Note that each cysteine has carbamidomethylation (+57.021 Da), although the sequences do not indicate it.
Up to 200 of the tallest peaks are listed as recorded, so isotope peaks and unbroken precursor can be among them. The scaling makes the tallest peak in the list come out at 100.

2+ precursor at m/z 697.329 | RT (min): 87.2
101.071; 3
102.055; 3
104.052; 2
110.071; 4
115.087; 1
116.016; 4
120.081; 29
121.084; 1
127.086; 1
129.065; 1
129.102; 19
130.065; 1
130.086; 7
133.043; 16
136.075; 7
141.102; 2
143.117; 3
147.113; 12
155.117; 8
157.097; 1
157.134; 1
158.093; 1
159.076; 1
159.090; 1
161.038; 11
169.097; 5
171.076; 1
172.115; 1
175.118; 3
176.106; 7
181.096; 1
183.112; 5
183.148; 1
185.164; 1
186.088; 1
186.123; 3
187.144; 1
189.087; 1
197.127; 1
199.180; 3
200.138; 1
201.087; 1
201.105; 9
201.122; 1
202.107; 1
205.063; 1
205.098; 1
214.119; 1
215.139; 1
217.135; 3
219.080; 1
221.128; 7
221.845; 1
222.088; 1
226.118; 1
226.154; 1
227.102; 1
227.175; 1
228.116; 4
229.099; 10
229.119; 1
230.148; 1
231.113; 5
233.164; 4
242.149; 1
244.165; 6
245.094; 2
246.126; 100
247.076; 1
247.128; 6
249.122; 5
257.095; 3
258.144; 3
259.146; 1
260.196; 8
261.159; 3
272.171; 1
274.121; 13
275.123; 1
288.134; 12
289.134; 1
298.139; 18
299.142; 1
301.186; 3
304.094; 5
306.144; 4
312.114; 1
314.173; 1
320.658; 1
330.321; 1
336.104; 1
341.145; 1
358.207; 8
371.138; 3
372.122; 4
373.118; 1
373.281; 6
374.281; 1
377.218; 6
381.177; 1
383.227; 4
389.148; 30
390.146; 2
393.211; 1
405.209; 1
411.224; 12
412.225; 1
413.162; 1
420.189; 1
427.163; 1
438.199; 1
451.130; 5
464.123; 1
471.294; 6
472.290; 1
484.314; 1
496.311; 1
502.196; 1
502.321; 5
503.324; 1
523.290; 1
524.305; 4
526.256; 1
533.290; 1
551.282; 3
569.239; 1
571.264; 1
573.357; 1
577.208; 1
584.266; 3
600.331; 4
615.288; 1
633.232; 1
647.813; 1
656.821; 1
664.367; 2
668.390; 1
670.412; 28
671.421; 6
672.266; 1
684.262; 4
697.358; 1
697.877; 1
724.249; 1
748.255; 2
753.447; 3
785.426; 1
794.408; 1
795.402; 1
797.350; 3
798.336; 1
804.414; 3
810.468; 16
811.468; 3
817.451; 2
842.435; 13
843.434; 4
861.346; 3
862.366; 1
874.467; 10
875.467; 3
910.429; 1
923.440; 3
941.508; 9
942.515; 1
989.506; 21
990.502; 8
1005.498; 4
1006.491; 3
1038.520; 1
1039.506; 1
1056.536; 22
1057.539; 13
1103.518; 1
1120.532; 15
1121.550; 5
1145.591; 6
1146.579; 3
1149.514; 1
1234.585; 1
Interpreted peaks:
- y1 +K, 147.11
- y2 +L, 260.20
- y3 +I, 373.28
- y4 +E, 502.32
- y5 +A, 573.36
- y6 +P, 670.41
- y7 +M(+15.99), 817.45
- y8 +G, 874.47
- y9 +M, 1005.50
- y10 +D, 1120.53
- b2 +CI, 274.12
- b3 +D, 389.15
- b5 +MG, 577.21
- b6 +M(+15.99), 724.25
- y1-H2O, 129.10
- y1-NH3, 130.09
- y4-H2O, 484.31
- y7-CH4SO, 753.45
- y8-CH4SO, 810.47
- y9-CH4SO, 941.51
- y10-CH4SO, 1056.54
- y10-NH3, 1103.52
- b3-H2O, 371.14
- a1, 133.04
- a2, 246.13
- internal PAE, 298.14
- internal DMG, 304.09
- internal AEI, 314.17
- internal MGM(+15.99), 336.10
- internal PAEI, 411.22
- internal DMGM(+15.99), 451.13
- internal PAEIL, 524.31
- imm(E), 102.06
- imm(M), 104.05
- a2 isotope, 247.13
- b2 isotope, 275.12
- internal PAE isotope, 299.14
- y3 isotope, 374.28
- internal PAEI isotope, 412.23
- y4 isotope, 503.32
- y6 isotope, 671.42
- y8-CH4SO isotope, 811.47
- y8 isotope, 875.47
- y9-CH4SO isotope, 942.52
- y10-CH4SO isotope, 1057.54
Candidates, best first: {"CIDMGM(+15.99)PAEILK": "99%"}
Mods: oxidation on M6; Bonds covered: 10 of 11; From protein: UspA domain-containing protein (MEDL_40570, A0A8S3TEA9); Taxon: Mytilus edulis; Measured neutral mass: 1392.643 Da; Order taken from the database: C1-I2

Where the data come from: Source species: Mytilus edulis. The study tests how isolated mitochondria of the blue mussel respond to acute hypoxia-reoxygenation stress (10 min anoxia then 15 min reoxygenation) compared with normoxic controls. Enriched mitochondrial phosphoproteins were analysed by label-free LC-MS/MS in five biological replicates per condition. The sample: material: digestive gland mitochondria; extract: phosphoprotein enrichment; treatment: hypoxia-reoxygenation (10 min anoxia, 15 min reoxygenation). Digestion: trypsin. Tandem mass spectra were obtained on Q Exactive.